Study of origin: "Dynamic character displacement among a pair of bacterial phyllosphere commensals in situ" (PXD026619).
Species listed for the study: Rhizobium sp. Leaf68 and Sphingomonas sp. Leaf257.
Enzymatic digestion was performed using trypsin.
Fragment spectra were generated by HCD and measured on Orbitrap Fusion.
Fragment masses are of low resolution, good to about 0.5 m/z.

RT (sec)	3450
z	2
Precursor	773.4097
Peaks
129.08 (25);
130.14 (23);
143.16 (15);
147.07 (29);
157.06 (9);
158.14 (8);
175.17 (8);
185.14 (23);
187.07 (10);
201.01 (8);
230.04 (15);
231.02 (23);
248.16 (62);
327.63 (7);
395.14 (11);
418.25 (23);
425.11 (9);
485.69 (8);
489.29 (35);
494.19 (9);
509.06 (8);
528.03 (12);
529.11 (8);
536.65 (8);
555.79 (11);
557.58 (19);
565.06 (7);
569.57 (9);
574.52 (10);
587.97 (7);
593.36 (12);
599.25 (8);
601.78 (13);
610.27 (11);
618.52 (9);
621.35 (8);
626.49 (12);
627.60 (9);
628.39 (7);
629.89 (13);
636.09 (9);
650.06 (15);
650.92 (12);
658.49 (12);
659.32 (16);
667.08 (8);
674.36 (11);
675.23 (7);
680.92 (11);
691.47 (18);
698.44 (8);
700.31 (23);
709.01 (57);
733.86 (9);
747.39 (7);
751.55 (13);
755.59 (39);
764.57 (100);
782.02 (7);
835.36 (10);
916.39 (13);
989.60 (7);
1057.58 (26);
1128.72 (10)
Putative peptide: ETGLRELEEAGLTK (very strong)
Theoretical neutral mass: 1544.8046 Da | Precursor error: +0.2 ppm | Intensity explained: 42% | Bond coverage: 9 of 13 | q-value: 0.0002 | Precursor neutral mass: 1544.805 Da
Matched peaks: {"129.08": "y1-H2O+", "147.07": "y1+", "231.02": "b2+", "248.16": "y2+", "418.25": "y4+", "489.29": "y5+", "629.89": "y11++", "658.49": "y12++ or a6+", "709.01": "y13++", "747.39": "y7+", "764.57": "p-H2O++", "989.60": "y9+", "1057.58": "b9+"}